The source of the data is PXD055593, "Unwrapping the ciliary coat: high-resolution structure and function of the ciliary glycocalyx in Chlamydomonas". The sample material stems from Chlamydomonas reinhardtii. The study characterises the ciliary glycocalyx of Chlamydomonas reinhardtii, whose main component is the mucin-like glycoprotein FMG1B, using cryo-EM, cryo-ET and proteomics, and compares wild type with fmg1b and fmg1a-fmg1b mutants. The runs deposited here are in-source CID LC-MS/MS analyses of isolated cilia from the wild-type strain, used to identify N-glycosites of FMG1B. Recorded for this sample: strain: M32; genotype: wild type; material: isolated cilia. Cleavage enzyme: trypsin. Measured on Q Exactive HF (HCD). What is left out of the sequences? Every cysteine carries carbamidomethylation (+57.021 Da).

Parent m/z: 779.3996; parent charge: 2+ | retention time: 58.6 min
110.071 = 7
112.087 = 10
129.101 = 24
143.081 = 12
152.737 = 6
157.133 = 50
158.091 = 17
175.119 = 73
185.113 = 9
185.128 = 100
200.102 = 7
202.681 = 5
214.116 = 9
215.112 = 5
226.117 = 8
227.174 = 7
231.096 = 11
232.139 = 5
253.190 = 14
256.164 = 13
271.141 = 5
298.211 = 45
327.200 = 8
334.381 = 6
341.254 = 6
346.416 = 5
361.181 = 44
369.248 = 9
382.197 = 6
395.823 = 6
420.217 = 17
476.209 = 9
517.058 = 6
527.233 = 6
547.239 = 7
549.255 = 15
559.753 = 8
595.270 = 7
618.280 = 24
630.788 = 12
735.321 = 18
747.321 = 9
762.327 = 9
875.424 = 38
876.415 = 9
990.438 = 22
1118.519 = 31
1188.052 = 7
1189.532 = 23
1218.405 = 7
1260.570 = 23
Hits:
* ALLAAGADKEAADADR: secure, 99%
Calculated mass: 1556.7794 Da | Bond coverage: 12 of 15 | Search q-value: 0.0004 | Source protein: Uncharacterized protein (CHLRE_11g482001v5, A0A2K3D8S7) | Organism: Chlamydomonas reinhardtii | Neutral mass: 1556.785 Da | Order taken from the database: A1-L2, G6-A7, A14-D15
Matched peaks: 112.087 imm(R-NH3); 143.081 internal AA; 157.133 a2; 158.091 y1-NH3; 175.119 y1; 185.128 b2; 200.102 internal AAG; 227.174 internal LL; 256.164 internal LAA; 298.211 b3; 341.254 a4; 361.181 y3; 369.248 b4; 476.209 y4; 547.239 y5; 559.753 y11++; 595.270 y12++; 618.280 y6; 630.788 y13++; 747.321 y7; 875.424 y8; 990.438 y9; 1118.519 y11; 1189.532 y12; 1260.570 y13